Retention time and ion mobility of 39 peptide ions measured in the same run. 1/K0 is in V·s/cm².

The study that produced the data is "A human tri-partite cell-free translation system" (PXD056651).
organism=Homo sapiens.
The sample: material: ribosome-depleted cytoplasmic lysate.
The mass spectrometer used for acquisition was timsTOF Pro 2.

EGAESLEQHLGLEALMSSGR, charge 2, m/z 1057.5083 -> 1/K0 1.201, RT 85.1 min
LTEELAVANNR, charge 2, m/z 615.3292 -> 1/K0 0.904, RT 40.6 min
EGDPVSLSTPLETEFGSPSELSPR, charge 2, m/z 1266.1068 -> 1/K0 1.284, RT 94.9 min
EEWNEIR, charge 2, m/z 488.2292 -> 1/K0 0.830, RT 37.1 min
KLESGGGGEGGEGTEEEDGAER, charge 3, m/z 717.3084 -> 1/K0 0.848, RT 13.7 min
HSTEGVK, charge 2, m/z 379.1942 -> 1/K0 0.748, RT 1.1 min
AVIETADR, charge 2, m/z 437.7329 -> 1/K0 0.769, RT 18.9 min
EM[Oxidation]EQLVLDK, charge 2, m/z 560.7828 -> 1/K0 0.884, RT 38.6 min
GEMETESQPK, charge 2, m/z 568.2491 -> 1/K0 0.861, RT 12.0 min
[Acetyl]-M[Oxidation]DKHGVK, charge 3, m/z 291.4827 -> 1/K0 0.622, RT 1.4 min
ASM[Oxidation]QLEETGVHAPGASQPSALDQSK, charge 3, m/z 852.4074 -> 1/K0 0.974, RT 44.8 min
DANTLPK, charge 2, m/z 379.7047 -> 1/K0 0.714, RT 17.0 min
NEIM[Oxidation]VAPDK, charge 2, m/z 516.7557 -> 1/K0 0.810, RT 25.9 min
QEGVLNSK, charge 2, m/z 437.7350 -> 1/K0 0.778, RT 14.5 min
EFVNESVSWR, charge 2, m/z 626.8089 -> 1/K0 0.926, RT 58.4 min
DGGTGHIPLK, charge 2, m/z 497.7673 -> 1/K0 0.835, RT 24.7 min
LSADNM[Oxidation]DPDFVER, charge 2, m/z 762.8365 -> 1/K0 0.985, RT 45.7 min
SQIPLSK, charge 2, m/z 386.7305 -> 1/K0 0.737, RT 26.9 min
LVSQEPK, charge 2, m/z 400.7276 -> 1/K0 0.766, RT 12.1 min
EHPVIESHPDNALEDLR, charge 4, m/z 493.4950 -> 1/K0 0.836, RT 49.9 min
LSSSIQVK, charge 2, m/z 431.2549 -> 1/K0 0.773, RT 27.3 min
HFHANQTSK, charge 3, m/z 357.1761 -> 1/K0 0.701, RT 4.9 min
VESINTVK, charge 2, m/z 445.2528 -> 1/K0 0.783, RT 20.6 min
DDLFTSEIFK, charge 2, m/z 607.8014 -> 1/K0 0.892, RT 90.1 min
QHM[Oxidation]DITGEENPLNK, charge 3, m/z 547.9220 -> 1/K0 0.763, RT 32.3 min
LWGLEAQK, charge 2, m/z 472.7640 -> 1/K0 0.813, RT 55.1 min
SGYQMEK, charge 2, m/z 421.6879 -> 1/K0 0.754, RT 13.3 min
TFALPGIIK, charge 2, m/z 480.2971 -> 1/K0 0.792, RT 82.6 min
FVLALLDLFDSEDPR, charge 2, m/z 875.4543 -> 1/K0 1.095, RT 105.6 min
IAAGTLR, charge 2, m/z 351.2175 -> 1/K0 0.721, RT 20.6 min
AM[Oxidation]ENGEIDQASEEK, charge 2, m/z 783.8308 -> 1/K0 0.974, RT 18.0 min
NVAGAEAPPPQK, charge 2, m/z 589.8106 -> 1/K0 0.868, RT 18.2 min
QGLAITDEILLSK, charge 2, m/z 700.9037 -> 1/K0 0.999, RT 86.6 min
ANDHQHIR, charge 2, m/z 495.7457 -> 1/K0 0.796, RT 3.3 min
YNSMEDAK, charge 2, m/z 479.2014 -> 1/K0 0.810, RT 11.9 min
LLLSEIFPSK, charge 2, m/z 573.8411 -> 1/K0 0.878, RT 92.2 min
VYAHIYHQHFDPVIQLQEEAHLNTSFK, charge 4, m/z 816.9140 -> 1/K0 1.053, RT 73.3 min
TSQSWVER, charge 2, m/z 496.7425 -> 1/K0 0.804, RT 23.8 min
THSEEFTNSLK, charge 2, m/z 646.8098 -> 1/K0 0.944, RT 24.6 min